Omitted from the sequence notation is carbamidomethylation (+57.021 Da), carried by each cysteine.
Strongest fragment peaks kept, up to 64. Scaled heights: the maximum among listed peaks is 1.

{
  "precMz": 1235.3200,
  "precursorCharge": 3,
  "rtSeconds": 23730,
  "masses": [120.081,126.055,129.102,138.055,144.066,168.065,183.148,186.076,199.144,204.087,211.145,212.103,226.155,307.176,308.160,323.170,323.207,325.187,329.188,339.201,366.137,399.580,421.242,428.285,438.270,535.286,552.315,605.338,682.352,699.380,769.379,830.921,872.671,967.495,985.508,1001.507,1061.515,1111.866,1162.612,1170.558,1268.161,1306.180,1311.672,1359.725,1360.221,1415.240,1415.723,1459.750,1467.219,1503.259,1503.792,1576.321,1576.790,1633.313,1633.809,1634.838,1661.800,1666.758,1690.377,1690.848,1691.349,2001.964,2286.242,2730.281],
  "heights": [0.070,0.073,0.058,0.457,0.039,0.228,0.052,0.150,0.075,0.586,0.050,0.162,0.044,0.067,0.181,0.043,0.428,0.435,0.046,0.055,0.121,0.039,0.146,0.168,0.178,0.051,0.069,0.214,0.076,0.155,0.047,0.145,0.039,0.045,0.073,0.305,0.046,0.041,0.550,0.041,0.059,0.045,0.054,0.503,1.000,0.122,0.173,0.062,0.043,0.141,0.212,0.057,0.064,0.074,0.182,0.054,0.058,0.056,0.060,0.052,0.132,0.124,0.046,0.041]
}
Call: NPILNFSAQPSPLPPKPPFPGPGQYEIVDYLGPR picked at isotope +1
Assignment confidence: 85%
Not ruled out: none of these - 15%
Modified residues: none | Formula: C175H260N42O47 | Monoisotopic mass: 3701.9246 Da | Intensity explained: 60% | Cleavages seen: 11 of 33
Assigned peaks:
mz,ion
120.081,imm. F
183.148,int PI-CO
211.145,int PI
212.103,b2
226.155,int PK
307.176,b3-H2O
308.160,b3-NH3
323.207,int PPK
325.187,b3
329.188,y3
421.242,b4-NH3
438.270,b4
535.286,b5-NH3
552.315,b5
605.338,y5
682.352,b6-NH3
699.380,b6
769.379,b7-NH3
830.921,y15^2
967.495,b9-H2O
985.508,b9
1001.507,y18^2
1162.612,y21^2
1359.725,y25^2
1360.221,y25^2+i
1415.240,y26-NH3^2
1459.750,b14-NH3
1576.321,y29^2
1633.313,y30^2
1633.809,y30^2+i

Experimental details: Sample: Homo sapiens. The sample: material: ejaculated spermatozoa. The proteins underwent trypsin digestion. Fragmentation was done with HCD.